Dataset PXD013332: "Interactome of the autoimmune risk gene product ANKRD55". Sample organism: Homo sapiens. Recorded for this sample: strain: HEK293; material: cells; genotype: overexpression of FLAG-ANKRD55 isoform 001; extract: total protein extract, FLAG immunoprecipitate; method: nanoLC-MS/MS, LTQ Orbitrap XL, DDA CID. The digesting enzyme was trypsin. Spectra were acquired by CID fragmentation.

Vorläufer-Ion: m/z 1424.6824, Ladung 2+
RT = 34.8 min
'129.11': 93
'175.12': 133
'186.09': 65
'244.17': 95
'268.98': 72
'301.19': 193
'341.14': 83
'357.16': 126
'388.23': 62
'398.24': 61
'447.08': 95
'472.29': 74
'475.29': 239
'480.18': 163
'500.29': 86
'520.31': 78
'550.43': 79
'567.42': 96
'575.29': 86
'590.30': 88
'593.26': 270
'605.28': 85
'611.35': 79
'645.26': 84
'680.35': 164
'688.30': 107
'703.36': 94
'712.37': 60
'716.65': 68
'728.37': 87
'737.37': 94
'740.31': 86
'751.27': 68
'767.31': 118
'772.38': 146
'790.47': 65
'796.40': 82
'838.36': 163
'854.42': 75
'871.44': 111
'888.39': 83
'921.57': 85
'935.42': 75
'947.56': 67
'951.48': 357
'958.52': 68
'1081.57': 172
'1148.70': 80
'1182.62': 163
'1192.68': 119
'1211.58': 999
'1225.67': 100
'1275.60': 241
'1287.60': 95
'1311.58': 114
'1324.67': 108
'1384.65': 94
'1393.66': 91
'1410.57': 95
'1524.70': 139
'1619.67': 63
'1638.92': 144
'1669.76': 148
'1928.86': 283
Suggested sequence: AKC(triox)ELSSSVQTDINLPYLTM(ox)DSSGPK
Certainty: very weak
Neutral mass: 2847.350 Da
Ions assigned: 1211.58 y11, 593.26 b5, 301.19 y3, 480.18 b4, 838.36 y8, 1524.70 b14, 767.31 b7, 1324.67 y12, 244.17 y2, 935.42 b9-H2O